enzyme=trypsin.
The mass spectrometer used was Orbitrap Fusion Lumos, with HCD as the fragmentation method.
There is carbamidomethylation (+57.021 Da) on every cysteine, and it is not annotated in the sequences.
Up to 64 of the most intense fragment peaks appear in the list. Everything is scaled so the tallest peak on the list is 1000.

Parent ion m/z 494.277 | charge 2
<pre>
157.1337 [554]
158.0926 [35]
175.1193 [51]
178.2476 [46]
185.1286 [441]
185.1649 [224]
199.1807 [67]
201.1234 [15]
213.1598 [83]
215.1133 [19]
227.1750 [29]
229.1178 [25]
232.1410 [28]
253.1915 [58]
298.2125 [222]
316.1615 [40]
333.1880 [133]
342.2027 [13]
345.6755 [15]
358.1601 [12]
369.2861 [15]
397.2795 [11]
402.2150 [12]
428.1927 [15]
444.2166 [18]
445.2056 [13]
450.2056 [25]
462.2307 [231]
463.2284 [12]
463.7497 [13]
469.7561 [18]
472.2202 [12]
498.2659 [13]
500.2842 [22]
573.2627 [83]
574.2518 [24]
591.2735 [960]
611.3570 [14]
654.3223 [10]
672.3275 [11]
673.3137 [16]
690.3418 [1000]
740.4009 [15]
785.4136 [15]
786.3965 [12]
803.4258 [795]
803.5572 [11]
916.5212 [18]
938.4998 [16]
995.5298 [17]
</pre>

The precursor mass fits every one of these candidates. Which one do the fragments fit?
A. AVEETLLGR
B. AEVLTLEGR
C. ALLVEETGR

The answer is C, ALLVEETGR.

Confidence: 99%
Fragment matches: 175.1193: y1; 232.1410: y2; 333.1880: y3; 462.2307: y4; 591.2735: y5; 690.3418: y6; 345.6755: y6++; 803.4258: y7; 402.2150: y7++; 185.1286: b2; 298.2125: b3; 397.2795: b4; 158.0926: y1-NH3; 215.1133: y2-NH3; 316.1615: y3-NH3; 444.2166: y4-H2O; 445.2056: y4-NH3; 573.2627: y5-H2O; 574.2518: y5-NH3; 672.3275: y6-H2O; 673.3137: y6-NH3; 785.4136: y7-H2O; 786.3965: y7-NH3; 157.1337: a2; 369.2861: a4; 185.1649: LV-CO internal; 199.1807: LL-CO internal; 201.1234: VE-CO internal; 213.1598: LV internal; 227.1750: LL internal; 229.1178: VE internal; 342.2027: LVE internal; 358.1601: VEE internal